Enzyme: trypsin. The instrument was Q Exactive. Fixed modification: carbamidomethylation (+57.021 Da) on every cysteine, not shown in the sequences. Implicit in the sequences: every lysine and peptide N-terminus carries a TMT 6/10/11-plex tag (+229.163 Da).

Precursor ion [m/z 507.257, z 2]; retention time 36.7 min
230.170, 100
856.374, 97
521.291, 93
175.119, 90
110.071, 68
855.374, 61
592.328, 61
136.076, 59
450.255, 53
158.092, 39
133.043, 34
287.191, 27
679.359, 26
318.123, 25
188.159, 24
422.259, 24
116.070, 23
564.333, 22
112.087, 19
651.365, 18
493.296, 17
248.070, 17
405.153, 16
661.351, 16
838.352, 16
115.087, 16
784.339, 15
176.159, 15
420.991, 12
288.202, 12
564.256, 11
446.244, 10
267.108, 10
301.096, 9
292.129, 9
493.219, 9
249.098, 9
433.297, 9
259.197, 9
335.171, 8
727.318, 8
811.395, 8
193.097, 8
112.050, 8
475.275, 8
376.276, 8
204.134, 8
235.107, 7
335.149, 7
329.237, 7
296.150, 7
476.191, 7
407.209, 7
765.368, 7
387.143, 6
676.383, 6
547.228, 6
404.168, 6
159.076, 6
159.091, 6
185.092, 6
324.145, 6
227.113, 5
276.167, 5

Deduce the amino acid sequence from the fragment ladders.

In neutral form, the 2+ precursor at m/z 507.257 has a mass of 1012.499 Da.

Series: y; read from: C-terminus; start: water plus a proton (19.018):
y1 175.119: +156.101 = R
y2 335.149: +160.030 = C(+57.02)
y4 493.219: +158.070 = a gap that fits A + S, or G + T (order open)
y5 564.256: +71.037 = A
y6 727.318: +163.062 = Y
Going from the last y ion to the whole peptide (MH+): 286.19 = G with the terminal +229.16

We read the b series from the N-terminus, starting from a proton (1.007):
b1 287.191: +286.184 = G with the terminal +229.16
b2 450.255: +163.064 = Y
b3 521.291: +71.036 = A
b4 592.328: +71.037 = A
b5 679.359: +87.031 = S
Between the last b ion and the whole peptide (MH+ - H2O): 316.14 = a gap that fits C(+57.02) + R (order open)

The matched sequence, GYAASCR, has a theoretical mass of 1012.496 Da.

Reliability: 99%
Labelled peaks:
112.087	imm(R-NH3)
133.043	imm(C(cam))
136.076	imm(Y)
158.092	y1-NH3
159.076	int AS
175.119	y1
230.170	tag ion
235.107	int YA
248.070	int SC
259.197	a1
287.191	b1
318.123	y2-NH3
335.149	y2
404.168	y3-H2O
405.153	y3-NH3
422.259	a2
450.255	b2
476.191	y4-NH3
493.219	y4
493.296	a3
521.291	b3
547.228	y5-NH3
564.256	y5
564.333	a4
592.328	b4
651.365	a5
661.351	b5-H2O
679.359	b5
727.318	y6